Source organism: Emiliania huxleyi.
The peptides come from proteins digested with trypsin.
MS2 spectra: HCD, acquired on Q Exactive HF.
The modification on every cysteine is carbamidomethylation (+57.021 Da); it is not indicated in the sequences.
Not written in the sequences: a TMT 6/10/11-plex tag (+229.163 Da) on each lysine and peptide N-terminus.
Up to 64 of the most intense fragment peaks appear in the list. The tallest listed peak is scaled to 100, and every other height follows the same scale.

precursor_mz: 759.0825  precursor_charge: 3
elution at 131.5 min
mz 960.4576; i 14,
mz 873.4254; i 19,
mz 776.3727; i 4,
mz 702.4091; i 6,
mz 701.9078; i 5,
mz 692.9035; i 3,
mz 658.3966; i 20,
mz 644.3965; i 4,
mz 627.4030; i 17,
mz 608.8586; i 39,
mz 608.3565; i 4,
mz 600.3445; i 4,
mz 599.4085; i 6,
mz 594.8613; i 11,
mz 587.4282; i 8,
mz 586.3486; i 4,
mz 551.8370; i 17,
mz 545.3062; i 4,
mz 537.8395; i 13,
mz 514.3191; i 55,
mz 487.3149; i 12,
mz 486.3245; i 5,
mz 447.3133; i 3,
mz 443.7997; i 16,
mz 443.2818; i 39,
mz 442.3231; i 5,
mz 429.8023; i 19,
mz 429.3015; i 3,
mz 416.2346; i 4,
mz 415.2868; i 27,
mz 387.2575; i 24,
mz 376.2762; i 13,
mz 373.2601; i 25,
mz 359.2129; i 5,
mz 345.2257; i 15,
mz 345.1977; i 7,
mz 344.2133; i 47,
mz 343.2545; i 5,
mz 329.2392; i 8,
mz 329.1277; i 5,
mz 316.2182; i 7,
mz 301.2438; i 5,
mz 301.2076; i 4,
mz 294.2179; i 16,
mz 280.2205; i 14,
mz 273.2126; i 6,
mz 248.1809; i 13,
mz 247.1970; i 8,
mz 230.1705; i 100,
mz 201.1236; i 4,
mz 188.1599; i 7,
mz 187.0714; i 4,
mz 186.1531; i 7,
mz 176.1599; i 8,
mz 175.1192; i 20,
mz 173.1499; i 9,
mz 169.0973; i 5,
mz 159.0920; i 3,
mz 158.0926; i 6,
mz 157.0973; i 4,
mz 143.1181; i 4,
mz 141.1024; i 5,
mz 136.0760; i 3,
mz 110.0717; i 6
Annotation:
| m/z | ion |
|---|---|
| 175.12 | y1 |
| 345.23 | y3 |
| 545.31 | y5 |
| 776.37 | y7 |
| 873.43 | y8 |
| 960.46 | y9 |
| 587.43 | b1 |
| 294.22 | b1(2+) |
| 387.26 | b2(2+) |
| 443.80 | b3(2+) |
| 487.31 | b4(2+) |
| 551.84 | b5(2+) |
| 608.86 | b6(2+) |
| 658.40 | b7(2+) |
| 701.91 | b8(2+) |
| 158.09 | y1-17 |
| 600.34 | b6-17(2+) |
| 692.90 | b8-18(2+) |
| 329.13 | int(PAC) |
| 159.09 | imm. W |
| 230.17 | whole tag |
| 702.41 | b8(2+) isotope |
Matches:
#1 KWISENVSPACAEGIR	99%
Modified residues: only the fixed ones
Monoisotopic mass: 2274.2196 Da
Error: +2.7 ppm
Share of listed intensity explained: 44%
Cleavages seen: 12 of 15
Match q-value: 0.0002
From protein: Triosephosphate isomerase (EMIHUDRAFT_438339, R1BGG4)
Protein positions: 195-210
Taxon: Emiliania huxleyi
Residues whose order the peaks leave open: A10-C11, A12-E13, G14-I15